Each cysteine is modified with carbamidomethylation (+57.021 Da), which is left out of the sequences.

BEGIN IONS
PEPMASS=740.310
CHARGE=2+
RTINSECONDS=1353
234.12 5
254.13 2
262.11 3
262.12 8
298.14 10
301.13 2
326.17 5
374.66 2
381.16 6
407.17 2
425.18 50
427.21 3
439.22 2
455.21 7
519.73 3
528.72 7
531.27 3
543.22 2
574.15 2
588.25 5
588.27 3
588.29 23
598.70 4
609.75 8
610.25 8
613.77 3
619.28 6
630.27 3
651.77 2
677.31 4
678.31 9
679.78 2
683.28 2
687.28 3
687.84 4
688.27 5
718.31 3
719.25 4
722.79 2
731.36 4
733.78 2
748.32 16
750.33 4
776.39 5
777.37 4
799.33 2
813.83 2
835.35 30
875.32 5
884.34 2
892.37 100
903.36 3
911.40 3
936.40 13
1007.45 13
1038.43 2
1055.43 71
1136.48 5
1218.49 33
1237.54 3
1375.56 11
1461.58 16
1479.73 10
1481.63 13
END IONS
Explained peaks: 531.27 y5; 588.29 y6; 748.32 y7; 374.66 y7^2; 835.35 y8; 892.37 y9; 1055.43 y10; 1218.49 y11; 609.75 y11^2; 683.28 y12^2; 262.12 b2; 425.18 b3; 588.25 b4; 407.17 b3-H2O; 875.32 b7-NH3; 234.12 a2; 610.25 y11^2 M+1
Proposed peptide: NFYYGSCGGNANR - 0.99
Modified residues: only the fixed ones; Molecular formula: C62H86N20O21S; Theoretical neutral mass: 1478.5997 Da; Observed mass: 1478.605 Da; Order not fixed by the main ion series: G9-R13

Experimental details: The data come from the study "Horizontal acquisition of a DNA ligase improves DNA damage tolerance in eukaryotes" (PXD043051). Sample species: Adineta vaga. The digesting enzyme was trypsin. Acquisition instrument: timsTOF Pro.